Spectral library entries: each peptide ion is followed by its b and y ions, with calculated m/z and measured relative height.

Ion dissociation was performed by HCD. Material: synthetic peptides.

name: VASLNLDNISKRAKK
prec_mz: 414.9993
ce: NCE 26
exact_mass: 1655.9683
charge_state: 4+
productMz: [147.113, 171.113, 258.145, 315.538, 353.880, 359.240, 371.229, 391.575, 415.782, 429.589, 467.284, 472.804, 485.272, 496.295, 502.346, 519.974, 530.317, 586.859, 598.356, 643.881, 700.423, 717.473, 743.939]
i: [50, 240, 60, 30, 20, 70, 30, 40, 60, 40, 110, 340, 100, 180, 10, 150, 549, 330, 10, 999, 200, 60, 90]
label: ["y1", "b2", "b3", "y8^3+", "y9^3+", "y6^2+", "b4", "y10^3+", "y7^2+", "y11^3+", "y12^3+", "y8^2+", "b5", "y13^3+", "y4", "y14^3+", "y9^2+", "y10^2+", "b6", "y11^2+", "y12^2+", "y6", "y13^2+"]

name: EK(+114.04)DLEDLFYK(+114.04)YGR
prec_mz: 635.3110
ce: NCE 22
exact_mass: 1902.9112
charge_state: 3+
productMz: [175.119, 232.140, 319.174, 372.188, 395.204, 400.706, 422.688, 474.240, 479.230, 487.215, 530.782, 552.764, 588.296, 600.299, 634.296, 637.342, 652.817, 709.359, 729.341, 755.365, 766.873, 800.405, 836.896, 844.368, 865.407, 947.473, 957.452, 1060.557, 1104.521, 1267.584]
i: [70, 190, 90, 70, 509, 599, 30, 500, 140, 20, 190, 120, 90, 30, 60, 609, 50, 40, 50, 160, 160, 999, 50, 290, 40, 390, 430, 20, 240, 50]
label: ["y1", "y2", "y4^2+", "b2", "y3", "y5^2+", "b6^2+", "y6^2+", "b7^2+", "b3", "y7^2+", "b8^2+", "y8^2+", "b4", "b9^2+", "y4", "y9^2+", "y10^2+", "b5", "b10^2+", "y11^2+", "y5", "b11^2+", "b6", "b12^2+", "y6", "b7", "y7", "b8", "b9"]

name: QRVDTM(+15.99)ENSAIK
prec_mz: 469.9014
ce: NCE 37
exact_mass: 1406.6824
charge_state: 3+
productMz: [147.113, 250.135, 260.197, 285.167, 300.659, 331.234, 374.176, 384.235, 418.266, 499.262, 532.309, 600.310, 640.319, 661.352, 747.345, 808.387, 876.388, 909.435]
i: [719, 50, 370, 170, 30, 150, 20, 70, 290, 999, 260, 519, 10, 330, 80, 30, 30, 10]
label: ["y1", "b4^2+", "y2", "b2", "b5^2+", "y3", "b6^2+", "b3", "y4", "b4", "y5", "b5", "y11^2+", "y6", "b6", "y7", "b7", "y8"]

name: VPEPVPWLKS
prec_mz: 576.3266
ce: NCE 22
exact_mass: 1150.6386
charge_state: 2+
productMz: [197.128, 234.145, 326.171, 347.229, 413.745, 423.224, 478.266, 522.292, 523.805, 526.792, 630.361, 805.424, 826.482, 918.508, 955.525, 1052.578]
i: [110, 110, 200, 20, 20, 20, 40, 90, 30, 999, 120, 30, 210, 140, 80, 30]
label: ["b2", "y2", "b3", "y3", "y7^2+", "b4", "y8^2+", "b5", "b9^2+", "y9^2+", "y5", "b7", "y7", "b8", "y8", "y9"]

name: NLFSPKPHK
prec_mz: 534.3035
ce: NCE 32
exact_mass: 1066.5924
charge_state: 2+
productMz: [147.113, 228.134, 284.172, 303.690, 347.206, 375.203, 381.224, 420.740, 461.251, 462.235, 477.282, 509.319, 606.372, 693.404, 840.473, 921.494, 953.557]
i: [160, 599, 90, 60, 60, 310, 709, 110, 30, 50, 90, 80, 519, 569, 999, 60, 20]
label: ["y1", "b2", "y2", "y5^2+", "y6^2+", "b3", "y3", "y7^2+", "b8^2+", "b4", "y8^2+", "y4", "y5", "y6", "y7", "b8", "y8"]

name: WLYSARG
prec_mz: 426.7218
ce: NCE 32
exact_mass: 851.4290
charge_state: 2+
productMz: [232.140, 300.171, 303.178, 390.210, 553.273, 666.357]
i: [20, 50, 40, 300, 999, 519]
label: ["y2", "b2", "y3", "y4", "y5", "y6"]

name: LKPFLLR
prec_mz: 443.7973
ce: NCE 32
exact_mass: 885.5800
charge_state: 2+
productMz: [175.119, 242.186, 288.203, 323.208, 387.255, 401.287, 548.355, 645.408]
i: [80, 50, 20, 130, 20, 60, 120, 999]
label: ["y1", "b2", "y2", "y5^2+", "y6^2+", "y3", "y4", "y5"]

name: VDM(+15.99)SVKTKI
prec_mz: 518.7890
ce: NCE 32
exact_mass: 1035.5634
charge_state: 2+
productMz: [132.102, 215.103, 260.197, 361.245, 362.138, 411.741, 449.170, 453.242, 469.255, 489.340, 548.238, 588.408, 675.440, 777.381, 822.475, 905.476, 937.502]
i: [370, 749, 360, 350, 230, 529, 180, 180, 999, 569, 60, 280, 729, 150, 509, 110, 579]
label: ["y1", "b2", "y2", "y3", "b3", "y7^2+", "b4", "b8^2+", "y8^2+", "y4", "b5", "y5", "y6", "b7", "y7", "b8", "y8"]

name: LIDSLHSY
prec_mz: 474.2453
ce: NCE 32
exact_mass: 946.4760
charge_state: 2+
productMz: [182.081, 227.175, 269.113, 406.172, 606.288, 721.315, 834.399]
i: [180, 150, 60, 440, 120, 999, 230]
label: ["y1", "b2", "y2", "y3", "y5", "y6", "y7"]

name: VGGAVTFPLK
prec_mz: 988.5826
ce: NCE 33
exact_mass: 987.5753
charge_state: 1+
productMz: [147.113, 214.119, 260.197, 285.156, 357.250, 384.224, 485.272, 504.318, 605.366, 632.340, 704.434, 729.393, 775.471, 832.493, 889.514]
i: [200, 80, 110, 370, 999, 90, 50, 340, 170, 80, 40, 10, 20, 20, 30]
label: ["y1", "b3", "y2", "b4", "y3", "b5", "b6", "y4", "y5", "b7", "y6", "b8", "y7", "y8", "y9"]

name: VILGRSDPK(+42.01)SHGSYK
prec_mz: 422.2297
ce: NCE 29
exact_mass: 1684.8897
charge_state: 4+
productMz: [147.113, 213.160, 296.148, 310.176, 339.664, 397.208, 454.230, 473.243, 491.920, 529.614, 591.289, 678.321, 680.834, 737.376, 848.426, 945.479]
i: [210, 170, 90, 50, 90, 20, 320, 819, 999, 190, 140, 280, 250, 230, 60, 50]
label: ["y1", "b2", "y5^2+", "y2", "y6^2+", "y3", "y4", "y8^2+", "y13^3+", "y14^3+", "y5", "y6", "y12^2+", "y13^2+", "y7", "y8"]

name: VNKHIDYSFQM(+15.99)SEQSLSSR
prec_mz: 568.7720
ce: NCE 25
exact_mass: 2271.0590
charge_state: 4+
productMz: [175.119, 214.119, 231.637, 262.151, 275.153, 296.682, 339.182, 342.214, 349.183, 354.195, 411.540, 435.727, 447.220, 460.552, 462.267, 479.243, 479.272, 489.563, 520.737, 532.577, 549.299, 552.777, 575.263, 592.357, 604.274, 616.807, 677.358, 690.324, 707.383, 733.840, 798.362, 806.400, 862.391, 870.447, 893.432, 897.404, 905.907, 957.479, 1040.468, 1104.547]
i: [50, 90, 30, 90, 60, 20, 100, 10, 529, 70, 110, 20, 30, 360, 370, 70, 20, 80, 40, 100, 959, 270, 30, 20, 120, 579, 999, 370, 40, 240, 270, 160, 130, 40, 160, 110, 80, 20, 20, 20]
label: ["y1", "b2", "y4^2+", "y2", "y5^2+", "b5^2+", "y6^2+", "b3", "y3", "b6^2+", "b10^3+", "b7^2+", "y8^2+", "b11^3+", "y4", "b8^2+", "b4", "b12^3+", "y9^2+", "b13^3+", "y5", "b9^2+", "b14^3+", "b5", "b15^3+", "b10^2+", "y6", "b11^2+", "b6", "b12^2+", "b13^2+", "y7", "b14^2+", "b7", "y8", "y15^2+", "b15^2+", "b8", "y9", "b9"]

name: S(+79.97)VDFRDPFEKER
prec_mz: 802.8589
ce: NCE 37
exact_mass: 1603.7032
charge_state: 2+
productMz: [175.119, 432.257, 538.778, 612.312, 669.826, 708.367, 719.360, 805.420, 920.447]
i: [370, 130, 40, 999, 80, 40, 150, 769, 140]
label: ["y1", "y3", "y8^2+", "y9^2+", "y10^2+", "y5", "y11^2+", "y6", "y7"]